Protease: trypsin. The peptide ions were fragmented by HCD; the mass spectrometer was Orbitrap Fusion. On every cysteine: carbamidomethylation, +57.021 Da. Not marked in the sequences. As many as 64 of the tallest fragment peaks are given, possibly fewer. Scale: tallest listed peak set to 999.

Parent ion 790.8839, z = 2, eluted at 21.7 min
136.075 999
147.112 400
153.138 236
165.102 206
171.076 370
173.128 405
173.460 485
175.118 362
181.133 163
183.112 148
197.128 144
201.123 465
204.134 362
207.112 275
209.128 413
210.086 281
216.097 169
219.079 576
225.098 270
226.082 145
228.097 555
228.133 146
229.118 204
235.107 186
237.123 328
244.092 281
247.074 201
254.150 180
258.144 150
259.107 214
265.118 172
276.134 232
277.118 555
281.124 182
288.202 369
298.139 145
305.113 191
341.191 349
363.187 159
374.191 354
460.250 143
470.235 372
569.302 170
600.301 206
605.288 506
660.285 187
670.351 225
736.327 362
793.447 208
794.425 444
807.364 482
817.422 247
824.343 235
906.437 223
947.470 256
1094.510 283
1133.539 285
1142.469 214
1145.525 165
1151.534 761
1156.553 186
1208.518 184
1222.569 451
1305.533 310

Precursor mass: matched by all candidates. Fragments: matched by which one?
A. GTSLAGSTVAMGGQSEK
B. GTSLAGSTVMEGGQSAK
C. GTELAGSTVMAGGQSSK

A, that is, GTSLAGSTVAMGGQSEK. b and y ion matches: 9 for A, 6 for B and 1 for C.

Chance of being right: 0.99
Peak assignments: y1 147.112, y3 363.187, y6 605.288, y7 736.327, y8 807.364, y9 906.437, y11 1094.510, y12 1151.534, y13 1222.569, y2-H2O 258.144, b3-H2O 228.097, int(AGS) 216.097